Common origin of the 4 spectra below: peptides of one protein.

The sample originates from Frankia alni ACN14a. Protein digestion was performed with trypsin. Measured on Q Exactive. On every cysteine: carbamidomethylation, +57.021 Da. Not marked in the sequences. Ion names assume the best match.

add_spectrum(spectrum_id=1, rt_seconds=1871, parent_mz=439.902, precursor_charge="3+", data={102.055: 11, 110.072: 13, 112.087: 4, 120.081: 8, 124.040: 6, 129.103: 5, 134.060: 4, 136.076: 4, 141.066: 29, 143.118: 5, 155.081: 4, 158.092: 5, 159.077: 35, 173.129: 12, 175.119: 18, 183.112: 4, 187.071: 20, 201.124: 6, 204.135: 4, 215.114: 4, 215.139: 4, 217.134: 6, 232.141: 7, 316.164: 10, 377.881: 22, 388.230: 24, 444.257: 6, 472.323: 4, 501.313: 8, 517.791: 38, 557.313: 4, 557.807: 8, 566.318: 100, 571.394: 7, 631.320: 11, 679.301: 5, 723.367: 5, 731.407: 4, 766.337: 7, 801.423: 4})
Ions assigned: y1 +R 175.119 | y2 +G 232.141 | y4 +GV 388.230 | y5 +I 501.313 | y7 +TE 731.407 | y8(2+) +R 444.257 | y9(2+) +F 517.791 | y10(2+) +P 566.318 | y10(3+) 377.881 | b2 +GE 187.071 | y1-NH3 158.092 | y2-NH3 215.114 | y10-H2O(2+) 557.313 | y10-NH3(2+) 557.807 | a2 159.077 | PFRTE internal 631.320 | immonium E 102.055 | immonium R-NH3 112.087 | immonium F 120.081
Possible peptides: {"GEPFRTEIGVGR": "confident, 99%"}

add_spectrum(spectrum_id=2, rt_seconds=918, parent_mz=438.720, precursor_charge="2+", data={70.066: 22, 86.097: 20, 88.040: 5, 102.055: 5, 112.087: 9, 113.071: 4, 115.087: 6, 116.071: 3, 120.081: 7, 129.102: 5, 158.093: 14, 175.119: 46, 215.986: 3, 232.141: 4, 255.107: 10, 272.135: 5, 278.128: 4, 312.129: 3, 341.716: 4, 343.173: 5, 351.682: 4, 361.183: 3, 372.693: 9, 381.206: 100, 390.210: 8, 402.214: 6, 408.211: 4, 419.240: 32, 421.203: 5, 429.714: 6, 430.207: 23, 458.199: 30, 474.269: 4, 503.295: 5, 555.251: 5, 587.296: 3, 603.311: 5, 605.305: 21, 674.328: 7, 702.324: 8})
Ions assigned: y1 +R 175.119 | y3 +PF 419.240 | y5 +GE 605.305 | y6(2+) +R 381.206 | b2 +DR 272.135 | b4 +GE 458.199 | b5 +P 555.251 | b5(2+) 278.128 | b6 +F 702.324 | y1-NH3 158.093 | y3-NH3 402.214 | y5-H2O 587.296 | y6-NH3(2+) 372.693 | b2-NH3 255.107 | b3-NH3 312.129 | a1 88.040 | a6 674.328 | precursor-H2O(2+) 429.714 | precursor-NH3(2+) 430.207 | RGE internal 343.173 | immonium P 70.066 | immonium E 102.055 | immonium R-NH3 112.087 | immonium F 120.081
Possible peptides: {"DRGEPFR": "confident, 99%"}

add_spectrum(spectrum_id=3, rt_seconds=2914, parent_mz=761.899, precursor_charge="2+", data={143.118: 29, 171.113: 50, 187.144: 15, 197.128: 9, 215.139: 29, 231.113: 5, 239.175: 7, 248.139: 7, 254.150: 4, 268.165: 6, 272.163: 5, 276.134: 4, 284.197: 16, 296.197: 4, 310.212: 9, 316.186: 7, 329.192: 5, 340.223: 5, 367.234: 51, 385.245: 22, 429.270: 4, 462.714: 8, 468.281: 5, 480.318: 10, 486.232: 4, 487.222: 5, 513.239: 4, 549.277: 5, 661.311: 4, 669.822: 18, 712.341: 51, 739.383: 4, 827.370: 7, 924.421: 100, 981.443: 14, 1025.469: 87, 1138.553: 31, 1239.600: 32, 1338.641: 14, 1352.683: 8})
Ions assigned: y3 +GPR 329.192 | y5 +GY 549.277 | y6 +Y 712.341 | y7 +D 827.370 | y8 +P 924.421 | y8(2+) 462.714 | y9 +T 1025.469 | y9(2+) 513.239 | y10 +I 1138.553 | y11 +T 1239.600 | y12 +L 1352.683 | b2 +AV 171.113 | b3 +L 284.197 | b4 +T 385.245 | b4-H2O 367.234 | b5-H2O 480.318 | a2 143.118 | LT-CO internal 187.144 | LT-H2O internal 197.128 | LT internal 215.139 | TIT internal 316.186 | LTIT internal 429.270
Possible peptides: {"AVLTITPDYGYGPR": "confident, 99%"}

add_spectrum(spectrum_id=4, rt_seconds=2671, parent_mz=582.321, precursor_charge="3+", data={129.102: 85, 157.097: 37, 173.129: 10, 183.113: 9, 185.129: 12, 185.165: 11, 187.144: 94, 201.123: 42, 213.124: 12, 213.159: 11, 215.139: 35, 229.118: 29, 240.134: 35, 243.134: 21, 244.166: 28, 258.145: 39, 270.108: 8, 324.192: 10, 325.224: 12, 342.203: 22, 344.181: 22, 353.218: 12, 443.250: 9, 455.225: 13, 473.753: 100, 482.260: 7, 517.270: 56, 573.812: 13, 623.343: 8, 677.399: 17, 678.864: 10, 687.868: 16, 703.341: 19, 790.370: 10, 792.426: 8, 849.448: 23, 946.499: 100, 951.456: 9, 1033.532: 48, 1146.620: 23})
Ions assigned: y2 +PK 244.166 | y6 677.399 | y7 +D 792.426 | y8 +G 849.448 | y9 +P 946.499 | y9(2+) 473.753 | y10 +S 1033.532 | y10(2+) 517.270 | y11 +L 1146.620 | y11(2+) 573.812 | y12(2+) +V 623.343 | y13(2+) +E 687.868 | b2 +GV 157.097 | b3 +T 258.145 | y13-H2O(2+) 678.864 | b3-H2O 240.134 | b4-H2O 353.218 | b5-H2O 482.260 | a2 129.102 | VT-CO internal 173.129 | VT-H2O internal 183.113 | VL-CO internal 185.165 | TI-CO internal 187.144 | VT internal 201.123 | VL internal 213.159 | TI internal 215.139 | EV internal 229.118 | IE internal 243.134 | PGD internal 270.108 | IEV-H2O internal 324.192 | IEV internal 342.203 | TIE internal 344.181 | VTIE internal 443.250 | PGDGK internal 455.225
Possible peptides: {"GVTIEVLSPGDGKTFPK": "confident, 99%"}

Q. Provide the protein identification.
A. Peptidyl-prolyl cis-trans isomerase (fklB, Q0RKE4).

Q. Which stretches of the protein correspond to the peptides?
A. GVTIEVLSPGDGKTFPK (2-18), DRGEPFR (43-49), GEPFRTEIGVGR (45-56), AVLTITPDYGYGPR (74-87).

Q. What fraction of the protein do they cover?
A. They account for 45 of the protein's 109 residues (41%).